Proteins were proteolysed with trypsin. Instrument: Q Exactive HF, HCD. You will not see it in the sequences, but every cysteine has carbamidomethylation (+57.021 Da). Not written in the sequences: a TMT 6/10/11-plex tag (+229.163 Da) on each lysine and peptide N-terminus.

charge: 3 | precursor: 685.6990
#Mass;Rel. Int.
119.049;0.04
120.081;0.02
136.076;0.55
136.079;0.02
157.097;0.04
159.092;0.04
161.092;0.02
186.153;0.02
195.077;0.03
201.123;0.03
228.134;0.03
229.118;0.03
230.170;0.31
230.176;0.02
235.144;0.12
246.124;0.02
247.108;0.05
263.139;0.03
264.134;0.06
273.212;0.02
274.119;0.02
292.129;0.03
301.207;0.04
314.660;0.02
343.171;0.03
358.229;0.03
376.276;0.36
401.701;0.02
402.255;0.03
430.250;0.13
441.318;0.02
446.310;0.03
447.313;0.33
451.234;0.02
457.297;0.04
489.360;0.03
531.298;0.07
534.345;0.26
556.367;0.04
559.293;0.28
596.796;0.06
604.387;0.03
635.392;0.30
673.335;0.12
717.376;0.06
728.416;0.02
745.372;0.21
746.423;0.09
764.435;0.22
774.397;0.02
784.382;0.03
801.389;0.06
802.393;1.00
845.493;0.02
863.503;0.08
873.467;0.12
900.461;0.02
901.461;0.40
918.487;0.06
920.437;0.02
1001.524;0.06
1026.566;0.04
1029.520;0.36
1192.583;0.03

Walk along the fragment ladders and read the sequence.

The precursor ion (m/z 685.6990, charge 3+) has a neutral mass of 2054.075 Da.

y series, C-terminal residue first, counted from water plus a proton (19.018):
y1 376.276: +357.258 = K(+229.16)
y2 447.313: +71.037 = A
y3 534.345: +87.032 = S
y4 635.392: +101.047 = T
y5 764.435: +129.043 = E
y6 863.503: +99.068 = V
y7 1026.566: +163.063 = Y
Step from the last y ion to MH+: 1028.52 = an unresolved gap

Here is the b series, read from the N-terminus and starting from a proton (1.007):
b1 301.207: +300.200 = A with the terminal +229.16
b2 430.250: +129.043 = E
b3 559.293: +129.043 = E
b4 745.372: +186.079 = W
b5 802.393: +57.021 = G
b6 901.461: +99.068 = V
b7 1029.520: +128.059 = Q
b8 1192.583: +163.063 = Y

Sequence matched: AEEWGVQYVETSAK (theoretical mass 2054.073 Da).

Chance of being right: 0.99
Peak labels: 136.076 is Imm-Y; 157.097 is internal-GV; 159.092 is Imm-W; 201.123 is internal-VE-CO; 228.134 is internal-VQ; 229.118 is internal-VE; 230.170 is tag ion; 235.144 is internal-YV-CO; 263.139 is internal-YV; 264.134 is internal-QY-CO; 273.212 is a1; 292.129 is internal-QY; 301.207 is b1; 376.276 is y1; 402.255 is a2; 430.250 is b2; 447.313 is y2; 531.298 is a3; 534.345 is y3; 559.293 is b3; 635.392 is y4; 717.376 is a4; 745.372 is b4; 746.423 is y5-H2O; 764.435 is y5; 774.397 is a5; 784.382 is b5-H2O; 802.393 is b5; 845.493 is y6-H2O; 863.503 is y6; 873.467 is a6; 901.461 is b6; 1001.524 is a7; 1026.566 is y7; 1029.520 is b7; 1192.583 is b8